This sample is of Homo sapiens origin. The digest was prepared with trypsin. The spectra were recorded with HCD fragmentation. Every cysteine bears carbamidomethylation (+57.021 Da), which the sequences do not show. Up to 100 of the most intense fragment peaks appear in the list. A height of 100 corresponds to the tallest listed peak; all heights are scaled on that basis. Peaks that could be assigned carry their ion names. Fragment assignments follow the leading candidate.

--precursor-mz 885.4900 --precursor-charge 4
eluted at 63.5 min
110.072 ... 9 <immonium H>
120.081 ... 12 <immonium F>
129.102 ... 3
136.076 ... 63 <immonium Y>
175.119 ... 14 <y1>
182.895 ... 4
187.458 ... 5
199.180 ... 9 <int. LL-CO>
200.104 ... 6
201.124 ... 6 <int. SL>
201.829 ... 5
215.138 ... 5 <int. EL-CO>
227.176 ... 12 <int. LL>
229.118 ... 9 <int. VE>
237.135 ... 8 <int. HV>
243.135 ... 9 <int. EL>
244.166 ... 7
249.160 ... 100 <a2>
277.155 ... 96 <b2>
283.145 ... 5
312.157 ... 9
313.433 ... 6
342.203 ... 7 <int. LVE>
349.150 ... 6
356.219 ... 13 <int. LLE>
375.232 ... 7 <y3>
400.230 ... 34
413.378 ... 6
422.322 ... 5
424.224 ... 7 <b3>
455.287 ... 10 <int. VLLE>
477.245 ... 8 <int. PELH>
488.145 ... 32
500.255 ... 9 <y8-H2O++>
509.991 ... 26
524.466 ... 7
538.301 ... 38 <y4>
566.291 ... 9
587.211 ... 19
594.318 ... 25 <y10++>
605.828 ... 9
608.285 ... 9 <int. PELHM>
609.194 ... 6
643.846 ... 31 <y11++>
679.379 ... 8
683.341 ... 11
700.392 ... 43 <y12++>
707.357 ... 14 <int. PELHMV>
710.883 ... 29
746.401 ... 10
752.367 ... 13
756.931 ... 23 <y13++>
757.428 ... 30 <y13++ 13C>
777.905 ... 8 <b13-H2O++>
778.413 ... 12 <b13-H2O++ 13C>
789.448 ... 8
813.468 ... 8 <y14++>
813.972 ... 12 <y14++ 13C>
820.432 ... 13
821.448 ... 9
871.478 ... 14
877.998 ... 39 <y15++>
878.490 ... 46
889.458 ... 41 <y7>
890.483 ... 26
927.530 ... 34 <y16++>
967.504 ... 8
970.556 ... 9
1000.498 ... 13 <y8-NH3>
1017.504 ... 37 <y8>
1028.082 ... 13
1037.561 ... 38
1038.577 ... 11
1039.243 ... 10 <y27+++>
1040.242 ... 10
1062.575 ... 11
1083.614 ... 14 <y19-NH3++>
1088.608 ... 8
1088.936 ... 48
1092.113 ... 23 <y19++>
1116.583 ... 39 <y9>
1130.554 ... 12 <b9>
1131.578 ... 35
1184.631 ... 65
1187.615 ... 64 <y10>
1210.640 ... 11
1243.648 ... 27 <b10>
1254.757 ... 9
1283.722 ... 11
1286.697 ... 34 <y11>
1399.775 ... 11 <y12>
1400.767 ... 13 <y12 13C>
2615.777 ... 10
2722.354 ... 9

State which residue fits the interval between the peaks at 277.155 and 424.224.
The observed gap, 147.069, agrees with the residue mass of phenylalanine (F), 147.068.

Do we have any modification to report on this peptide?
The answer is no.

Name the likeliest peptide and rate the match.
* LYFPELHMVLLESLVEIILVAVQHVDYSLR | 0.99